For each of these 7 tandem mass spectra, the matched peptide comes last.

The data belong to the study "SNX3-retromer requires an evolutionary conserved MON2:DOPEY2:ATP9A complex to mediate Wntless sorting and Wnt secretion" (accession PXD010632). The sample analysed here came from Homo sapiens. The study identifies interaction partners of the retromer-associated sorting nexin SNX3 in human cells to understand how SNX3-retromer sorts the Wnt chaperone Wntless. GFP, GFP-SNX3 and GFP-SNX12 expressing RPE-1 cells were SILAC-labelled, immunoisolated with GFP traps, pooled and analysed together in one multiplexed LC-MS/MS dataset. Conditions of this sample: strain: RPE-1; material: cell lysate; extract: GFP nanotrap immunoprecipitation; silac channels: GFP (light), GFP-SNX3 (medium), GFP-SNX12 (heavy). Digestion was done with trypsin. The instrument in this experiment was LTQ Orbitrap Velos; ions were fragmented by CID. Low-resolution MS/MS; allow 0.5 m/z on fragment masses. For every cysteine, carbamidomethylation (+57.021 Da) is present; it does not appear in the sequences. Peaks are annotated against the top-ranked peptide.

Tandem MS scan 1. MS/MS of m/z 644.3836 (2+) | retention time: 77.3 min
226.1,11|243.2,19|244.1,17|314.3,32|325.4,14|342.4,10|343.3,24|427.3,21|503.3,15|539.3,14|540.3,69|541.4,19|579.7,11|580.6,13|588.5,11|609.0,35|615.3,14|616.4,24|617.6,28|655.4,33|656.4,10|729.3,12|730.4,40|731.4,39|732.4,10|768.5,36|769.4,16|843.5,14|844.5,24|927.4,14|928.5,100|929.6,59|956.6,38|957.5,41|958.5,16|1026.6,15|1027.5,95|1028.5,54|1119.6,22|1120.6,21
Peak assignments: {"b2-H2O": 243.2, "y2": 314.3, "b3-H2O": 342.4, "b3-NH3": 343.3, "y3": 427.3, "b4-NH3": 503.3, "y4": 540.3, "y4+i": 541.4, "y9(2+)": 580.6, "b5-NH3": 616.4, "y5": 655.4, "y5+i": 656.4, "b6-H2O": 730.4, "y6": 768.5, "y6+i": 769.4, "b7-H2O": 843.5, "b7-NH3": 844.5, "y7": 928.5, "y7+i": 929.6, "b8-H2O": 956.6, "b8-NH3": 957.5, "b8-NH3+i": 958.5, "y8": 1027.5, "y8+i": 1028.5, "b9-H2O": 1119.6}
Proposed sequence: QK[Label:2H(4)]VCLDIIYK[Label:2H(4)] [99%]
Calculated monoisotopic mass: 1286.7508 Da
Error: +1.4 ppm
Intensity explained: 76%
Protein's organism: Homo sapiens
Residues whose order the peaks leave open: Y9-K10

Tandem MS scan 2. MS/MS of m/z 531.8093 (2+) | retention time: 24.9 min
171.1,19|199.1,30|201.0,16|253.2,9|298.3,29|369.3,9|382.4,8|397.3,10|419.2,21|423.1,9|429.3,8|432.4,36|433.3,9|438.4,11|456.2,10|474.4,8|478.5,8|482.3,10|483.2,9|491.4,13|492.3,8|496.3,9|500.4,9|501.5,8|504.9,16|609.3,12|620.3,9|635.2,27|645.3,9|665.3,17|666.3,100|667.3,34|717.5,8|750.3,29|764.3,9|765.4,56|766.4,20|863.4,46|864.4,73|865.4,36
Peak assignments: {"a2": 171.1, "b2": 199.1, "b3": 298.3, "a4": 369.3, "b4": 397.3, "y10(2+)": 482.3, "y6": 609.3, "y7": 666.3, "y7+i": 667.3, "y8": 765.4, "y9": 864.4, "y9+i": 865.4}
Proposed sequence: VVVVGDQSAGK[Label:2H(4)] [99%]
Calculated monoisotopic mass: 1061.6019 Da
Error: +2.0 ppm
Intensity explained: 51%
Protein's organism: Homo sapiens
Residues whose order the peaks leave open: D6-K11

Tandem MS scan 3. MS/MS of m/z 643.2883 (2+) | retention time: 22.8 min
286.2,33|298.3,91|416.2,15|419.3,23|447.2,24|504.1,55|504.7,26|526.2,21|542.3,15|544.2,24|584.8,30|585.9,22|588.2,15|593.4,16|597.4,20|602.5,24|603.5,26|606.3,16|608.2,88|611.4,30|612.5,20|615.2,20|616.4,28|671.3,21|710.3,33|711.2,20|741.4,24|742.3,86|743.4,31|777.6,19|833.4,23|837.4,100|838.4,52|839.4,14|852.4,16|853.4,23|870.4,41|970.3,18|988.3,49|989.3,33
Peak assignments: {"y2": 298.3, "b3": 416.2, "b4-H2O": 526.2, "y4": 542.3, "b4": 544.2, "b5": 615.2, "y5": 671.3, "y6": 742.3, "y6+i": 743.4, "y7-H2O": 852.4, "y7-NH3": 853.4, "y7": 870.4, "b8-H2O": 970.3, "b8": 988.3, "b8+i": 989.3}
Proposed sequence: YDHQAEEDLR[Label:13C(6)15N(4)] [99%]
Calculated monoisotopic mass: 1284.5610 Da
Error: +0.8 ppm
Intensity explained: 39%
Protein's organism: Homo sapiens
Residues whose order the peaks leave open: Y1-H3, E7-D8, L9-R10

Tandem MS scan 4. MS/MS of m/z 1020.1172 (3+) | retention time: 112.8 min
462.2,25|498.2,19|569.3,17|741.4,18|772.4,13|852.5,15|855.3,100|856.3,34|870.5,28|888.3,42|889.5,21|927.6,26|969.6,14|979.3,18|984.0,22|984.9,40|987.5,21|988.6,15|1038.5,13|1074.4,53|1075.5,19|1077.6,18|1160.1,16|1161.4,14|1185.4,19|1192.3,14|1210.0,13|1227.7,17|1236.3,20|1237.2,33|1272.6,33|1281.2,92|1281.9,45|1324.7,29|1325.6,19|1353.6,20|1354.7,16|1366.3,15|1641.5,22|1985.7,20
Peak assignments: {"y4": 498.2, "y5": 569.3, "y7": 741.4, "b18-H2O(2+)": 855.3, "y17(2+)": 870.5, "y8": 888.3, "y8+i": 889.5, "b20-H2O(2+) or y18(2+)": 927.6, "y9-H2O": 969.6, "b21-H2O(2+)": 984.0, "y9": 987.5, "y9+i": 988.6, "y10": 1074.4, "y10+i": 1075.5, "b25(2+)": 1210.0, "y12-NH3": 1227.7, "b26-H2O(2+)": 1236.3, "b27(2+)": 1281.2, "b28(2+)": 1324.7, "b29-H2O(2+)": 1366.3}
Proposed sequence: QEGTASGGPDGSCDSSFSSGISVFTAASTER[Label:13C(6)] [90%]
Calculated monoisotopic mass: 3057.3201 Da
Error: +3.2 ppm
Intensity explained: 57%
Protein's organism: Homo sapiens
Residues whose order the peaks leave open: Q1-D14, S15-I21, T29-R31

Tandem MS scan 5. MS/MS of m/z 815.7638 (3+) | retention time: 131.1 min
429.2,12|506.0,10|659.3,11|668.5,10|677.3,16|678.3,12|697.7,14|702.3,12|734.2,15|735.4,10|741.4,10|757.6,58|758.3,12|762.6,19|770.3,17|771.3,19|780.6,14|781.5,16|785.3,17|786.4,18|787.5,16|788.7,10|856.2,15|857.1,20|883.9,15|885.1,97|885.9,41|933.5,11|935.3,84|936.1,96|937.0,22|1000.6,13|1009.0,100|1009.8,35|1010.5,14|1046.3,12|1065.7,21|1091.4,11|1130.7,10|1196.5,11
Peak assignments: {"b4": 429.2, "b6-H2O or y6-H2O": 659.3, "y6 or b6": 677.3, "y7 or b7": 734.2, "y14(2+)": 757.6, "y17(2+) or b17(2+)": 885.1, "b18-H2O(2+)": 933.5, "y18(2+)": 935.3, "y19(2+)": 1009.0, "y20(2+)": 1065.7, "y10": 1091.4}
Proposed sequence: GEELFTGVVPILVELDGDVNGHK[Label:13C(6)15N(2)] [90%]
Calculated monoisotopic mass: 2444.2679 Da
Error: +0.7 ppm
Intensity explained: 45%
Protein's organism: Aequorea victoria
Residues whose order the peaks leave open: G1-E3, T6-V9, P10-V13, E14-K23

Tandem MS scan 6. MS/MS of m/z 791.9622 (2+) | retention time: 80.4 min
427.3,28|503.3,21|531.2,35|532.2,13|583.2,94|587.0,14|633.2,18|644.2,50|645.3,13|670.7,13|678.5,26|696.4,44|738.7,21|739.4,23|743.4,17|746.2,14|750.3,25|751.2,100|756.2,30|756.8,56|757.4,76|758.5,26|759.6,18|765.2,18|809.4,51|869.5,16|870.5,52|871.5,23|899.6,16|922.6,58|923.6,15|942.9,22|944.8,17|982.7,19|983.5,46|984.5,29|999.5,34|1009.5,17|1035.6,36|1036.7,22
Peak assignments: {"y5": 427.3, "b5-NH3": 531.2, "b5-NH3+i": 532.2, "y7": 583.2, "y12(2+)": 587.0, "b6-NH3": 644.2, "b6-NH3+i": 645.3, "y8": 696.4, "b7-NH3": 757.4, "b7-NH3+i": 758.5, "y9": 809.4, "b8-H2O": 869.5, "b8-NH3": 870.5, "b8-NH3+i": 871.5, "y10": 922.6, "y10+i": 923.6, "b9-NH3": 983.5, "b9-NH3+i": 984.5, "y11": 1035.6, "y11+i": 1036.7}
Proposed sequence: QPQGHLLLIGVSGAGK[Label:13C(6)15N(2)] [90%]
Calculated monoisotopic mass: 1581.9082 Da
Error: +1.0 ppm
Intensity explained: 59%
Protein's organism: Homo sapiens
Residues whose order the peaks leave open: Q1-G4, G10-V11, S12-K16

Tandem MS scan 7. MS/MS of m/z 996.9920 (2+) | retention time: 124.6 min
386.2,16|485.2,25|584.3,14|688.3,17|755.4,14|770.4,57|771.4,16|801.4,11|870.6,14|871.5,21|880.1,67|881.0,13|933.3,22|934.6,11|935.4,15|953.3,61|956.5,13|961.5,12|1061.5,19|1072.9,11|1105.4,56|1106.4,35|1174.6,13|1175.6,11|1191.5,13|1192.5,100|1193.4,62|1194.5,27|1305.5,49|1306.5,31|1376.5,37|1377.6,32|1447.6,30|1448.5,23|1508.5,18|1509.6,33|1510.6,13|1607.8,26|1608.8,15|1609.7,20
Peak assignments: {"y3": 386.2, "y4": 485.2, "y5": 584.3, "b7": 688.3, "y6": 770.4, "y6+i": 771.4, "b8": 801.4, "y16(2+)": 880.1, "y7": 933.3, "y17(2+)": 961.5, "y9": 1105.4, "y9+i": 1106.4, "y10-H2O": 1174.6, "y10-H2O+i": 1175.6, "y10": 1192.5, "y10+i": 1193.4, "y11": 1305.5, "y11+i": 1306.5, "y12": 1376.5, "y12+i": 1377.6, "y13": 1447.6, "y13+i": 1448.5, "b14": 1508.5, "b15": 1607.8, "b15+i": 1608.8}
Proposed sequence: AYPDVAALSDGYWVVSNR[Label:13C(6)15N(4)] [99%]
Calculated monoisotopic mass: 1991.9617 Da
Error: +3.9 ppm
Intensity explained: 73%
Protein's organism: Homo sapiens
Residues whose order the peaks leave open: P3-V5, D10-G11, S16-R18